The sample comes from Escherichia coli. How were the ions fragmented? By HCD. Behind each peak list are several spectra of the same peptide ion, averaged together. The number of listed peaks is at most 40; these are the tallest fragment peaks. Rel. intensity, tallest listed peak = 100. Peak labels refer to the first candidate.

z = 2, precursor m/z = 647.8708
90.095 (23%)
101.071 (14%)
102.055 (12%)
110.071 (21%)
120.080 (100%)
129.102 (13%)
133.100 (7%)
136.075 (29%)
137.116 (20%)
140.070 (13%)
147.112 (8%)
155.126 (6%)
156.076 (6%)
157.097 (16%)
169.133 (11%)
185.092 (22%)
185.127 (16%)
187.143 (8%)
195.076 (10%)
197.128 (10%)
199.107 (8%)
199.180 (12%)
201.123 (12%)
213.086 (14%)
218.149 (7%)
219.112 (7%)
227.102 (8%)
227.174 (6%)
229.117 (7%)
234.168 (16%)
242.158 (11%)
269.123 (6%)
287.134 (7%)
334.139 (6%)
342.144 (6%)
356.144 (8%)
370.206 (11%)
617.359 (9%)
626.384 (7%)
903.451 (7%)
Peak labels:
155.126,y1
242.158,y2
185.092,b2
137.116,y1-H2O
157.097,a2
102.055,immonium E
Match: SPEEITLLAVSK(+8)
Reliability: highly likely, 90%
Also possible: none in contention
Mods: a heavy SILAC label on K12
Molecular formula: C51[13C]6H99N11[15N]2O20
Monoisotopic mass: 1293.7271 Da
Backbone bonds with an ion: 3 of 11
Source protein: Pyridoxal phosphate homeostasis protein (yggS, P67080)
Location: 25-36
Residues whose order the peaks leave open: S1-P2, E3-V10